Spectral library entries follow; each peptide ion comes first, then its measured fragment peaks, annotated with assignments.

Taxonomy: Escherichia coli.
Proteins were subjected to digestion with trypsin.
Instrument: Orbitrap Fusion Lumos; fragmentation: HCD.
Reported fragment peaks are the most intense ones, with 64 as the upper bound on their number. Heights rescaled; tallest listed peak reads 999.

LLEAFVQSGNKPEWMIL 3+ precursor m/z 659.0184
mz:865.936 rel:999 id:b15(2+)
mz:800.415 rel:867 id:b14(2+)
mz:157.134 rel:691
mz:245.187 rel:476 id:y2
mz:178.286 rel:431
mz:602.303 rel:374
mz:786.418 rel:340
mz:199.181 rel:332 id:a2
mz:227.176 rel:321 id:b2
mz:673.395 rel:300 id:b6
mz:1142.544 rel:240
mz:159.092 rel:232 id:imm W
mz:922.478 rel:203 id:b16(2+)
mz:930.417 rel:193
mz:189.106 rel:188
mz:538.273 rel:187
mz:615.322 rel:186
mz:1413.744 rel:178 id:b13
mz:458.733 rel:172
mz:799.377 rel:172
mz:207.117 rel:163
mz:848.458 rel:160
mz:801.454 rel:159 id:b7
mz:707.375 rel:149 id:b13(2+)
mz:927.435 rel:146
mz:916.460 rel:146
mz:574.326 rel:145 id:b5
mz:997.488 rel:140
mz:1110.572 rel:133
mz:856.930 rel:123 id:b15-H2O(2+)
mz:1058.477 rel:116
mz:577.626 rel:116
mz:1029.459 rel:114
mz:347.230 rel:113
mz:178.291 rel:110
mz:720.399 rel:110
mz:314.172 rel:108 id:LEA internal
mz:560.273 rel:107
mz:791.907 rel:104 id:b14-NH3(2+)
mz:185.129 rel:103
mz:356.220 rel:102 id:b3
mz:1062.592 rel:101
mz:545.228 rel:98
mz:413.184 rel:98 id:PEW internal
mz:1204.599 rel:98
mz:447.190 rel:96
mz:1059.551 rel:93 id:b10
mz:427.257 rel:92 id:b4
mz:888.485 rel:90 id:b8
mz:962.454 rel:90
mz:481.732 rel:89
mz:1026.506 rel:89
mz:1157.547 rel:88
mz:851.937 rel:88
mz:752.852 rel:87
mz:1043.501 rel:86
mz:788.906 rel:85
mz:843.386 rel:84
mz:242.151 rel:82
mz:552.293 rel:81
mz:962.545 rel:80
mz:560.310 rel:79
mz:649.842 rel:78
mz:791.409 rel:77 id:b14-H2O(2+)
Match probability: 0.99

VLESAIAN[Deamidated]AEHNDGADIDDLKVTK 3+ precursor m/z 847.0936
mz:963.960 rel:999 id:y18(2+)
mz:1164.059 rel:729 id:y22(2+)
mz:1020.501 rel:702 id:y19(2+)
mz:928.441 rel:658 id:y17(2+)
mz:1099.537 rel:622 id:y21(2+)
mz:185.166 rel:501 id:a2
mz:178.289 rel:415
mz:213.161 rel:401 id:b2
mz:870.927 rel:303 id:y16(2+)
mz:500.274 rel:248 id:b5
mz:1056.021 rel:210 id:y20(2+)
mz:1155.053 rel:182 id:y22-H2O(2+)
mz:342.204 rel:149 id:b3
mz:776.374 rel:148 id:y22(3+)
mz:588.410 rel:125 id:y5
mz:613.358 rel:110 id:b6
mz:482.263 rel:108 id:b5-H2O
mz:841.088 rel:103 id:precursor-H2O(3+)
mz:178.284 rel:94
mz:818.465 rel:88 id:y7
mz:1174.634 rel:87 id:y11
mz:814.070 rel:84 id:y23(3+)
mz:931.550 rel:78 id:y8
mz:1220.603 rel:74 id:y23(2+)
mz:770.888 rel:73 id:y14(2+)
mz:1403.707 rel:70 id:y13
mz:954.956 rel:70 id:y18-H2O(2+)
mz:353.220 rel:69
mz:383.195 rel:68
mz:703.437 rel:67 id:y6
mz:684.397 rel:65 id:b7
mz:242.187 rel:64 id:LK internal
mz:1091.033 rel:63 id:y21-NH3(2+)
mz:429.236 rel:62 id:b4
mz:770.705 rel:59
mz:1289.663 rel:59 id:y12
mz:840.740 rel:59
mz:832.067 rel:57
mz:401.205 rel:56 id:LESA internal
mz:1146.552 rel:55 id:b22(2+)
mz:1011.495 rel:54 id:y19-H2O(2+)
mz:243.135 rel:54 id:LE internal
mz:369.179 rel:53
mz:347.230 rel:53 id:y3
mz:804.865 rel:51 id:b16(2+)
mz:1453.592 rel:48
mz:1046.580 rel:47 id:y9
mz:270.109 rel:47
mz:595.348 rel:46 id:b6-H2O
mz:248.161 rel:46 id:y2
mz:571.311 rel:46
mz:919.932 rel:44 id:y17-NH3(2+)
mz:1047.014 rel:44 id:y20-H2O(2+)
mz:733.696 rel:44
mz:1098.056 rel:43
mz:475.326 rel:42 id:y4
mz:1137.029 rel:41
mz:808.733 rel:40
mz:472.278 rel:40 id:a5
mz:1509.645 rel:39
mz:897.425 rel:38
mz:411.225 rel:38 id:b4-H2O
mz:891.409 rel:37
mz:585.362 rel:37 id:a6
Match probability: 0.99

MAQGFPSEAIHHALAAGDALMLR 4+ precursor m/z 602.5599
mz:419.245 rel:999 id:y3
mz:532.329 rel:926 id:y4
mz:720.715 rel:904
mz:775.415 rel:864 id:y7
mz:936.994 rel:672 id:y18(2+)
mz:735.715 rel:563 id:y21(3+)
mz:624.998 rel:515 id:y18(3+)
mz:175.090 rel:499 id:a2
mz:178.285 rel:493
mz:938.447 rel:463 id:b19(2+)
mz:730.043 rel:432
mz:203.085 rel:417 id:b2
mz:178.290 rel:383
mz:917.490 rel:355 id:y9
mz:648.347 rel:352
mz:642.359 rel:352
mz:846.453 rel:333 id:y8
mz:697.036 rel:333
mz:903.429 rel:332 id:b18(2+) 13C
mz:914.973 rel:331
mz:759.394 rel:327 id:y22(3+)
mz:249.091 rel:304
mz:587.060 rel:295
mz:598.306 rel:289 id:precursor-NH3(4+)
mz:693.029 rel:287 id:y20(3+)
mz:321.683 rel:282
mz:718.394 rel:270 id:y6
mz:781.384 rel:269 id:b15(2+)
mz:598.555 rel:259 id:precursor-NH3(4+) 13C
mz:902.928 rel:252 id:b18(2+)
mz:586.809 rel:246
mz:331.144 rel:244 id:b3
mz:544.938 rel:237 id:b16(3+)
mz:214.054 rel:235
mz:625.967 rel:230 id:b19(3+)
mz:175.119 rel:224 id:y1
mz:288.204 rel:217 id:y2
mz:837.408 rel:217
mz:817.405 rel:216 id:b16(2+) 13C
mz:648.013 rel:215
mz:1039.040 rel:200 id:y20(2+)
mz:805.440 rel:197
mz:610.318 rel:191
mz:247.145 rel:189
mz:497.915 rel:183
mz:521.594 rel:172 id:b15(3+) 13C
mz:745.866 rel:166 id:b14(2+)
mz:453.228 rel:162
mz:729.711 rel:161
mz:960.490 rel:160
mz:320.128 rel:158
mz:780.932 rel:156
mz:888.970 rel:154
mz:737.859 rel:153
mz:864.450 rel:152
mz:509.770 rel:150
mz:521.259 rel:149 id:b15(3+)
mz:671.834 rel:147
mz:588.314 rel:146
mz:185.092 rel:143 id:PS internal
mz:219.150 rel:142
mz:816.905 rel:139 id:b16(2+)
mz:635.815 rel:137
mz:535.235 rel:135 id:b5
Match probability: 0.99